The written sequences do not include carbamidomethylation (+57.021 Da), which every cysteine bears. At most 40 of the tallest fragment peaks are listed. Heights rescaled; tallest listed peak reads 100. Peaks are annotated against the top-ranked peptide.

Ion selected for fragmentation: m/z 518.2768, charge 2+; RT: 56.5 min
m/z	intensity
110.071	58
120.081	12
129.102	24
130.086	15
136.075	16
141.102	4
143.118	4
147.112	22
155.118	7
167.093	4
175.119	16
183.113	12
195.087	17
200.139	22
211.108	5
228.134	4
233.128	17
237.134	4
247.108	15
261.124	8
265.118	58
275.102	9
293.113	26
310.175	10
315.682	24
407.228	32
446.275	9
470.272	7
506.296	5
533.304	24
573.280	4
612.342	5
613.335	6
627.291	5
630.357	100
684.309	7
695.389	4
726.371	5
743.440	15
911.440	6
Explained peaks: 175.119 y_1 +R | 446.275 y_4 +SLA | 533.304 y_5 +S | 630.357 y_6 +P | 315.682 y_6^2 | 743.440 y_7 +L | 293.113 b_2 +EY | 612.342 y_6-18 | 613.335 y_6-17 | 275.102 b_2-18 | 265.118 a_2 | 136.075 Imm-Y
Proposed sequence: EYLPSSLAR (prob. 99%)
PTMs: none | Chemical formula: C46H74N12O15 | Share of listed intensity explained: 48% | Bonds covered: 5 of 8 | Order taken from the database: E1-Y2, S6-A8

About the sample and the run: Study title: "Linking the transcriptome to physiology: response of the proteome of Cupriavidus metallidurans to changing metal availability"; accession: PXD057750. The sample under study is from Cupriavidus metallidurans CH34. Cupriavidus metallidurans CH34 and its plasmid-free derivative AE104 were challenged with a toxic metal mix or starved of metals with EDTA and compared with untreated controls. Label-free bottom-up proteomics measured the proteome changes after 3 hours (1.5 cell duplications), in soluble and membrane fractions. Recorded for this sample: medium: Tris-buffered mineral salt medium with sodium gluconate. The protein sample was treated with trypsin for digestion. Instrument: Orbitrap Exploris 480, HCD.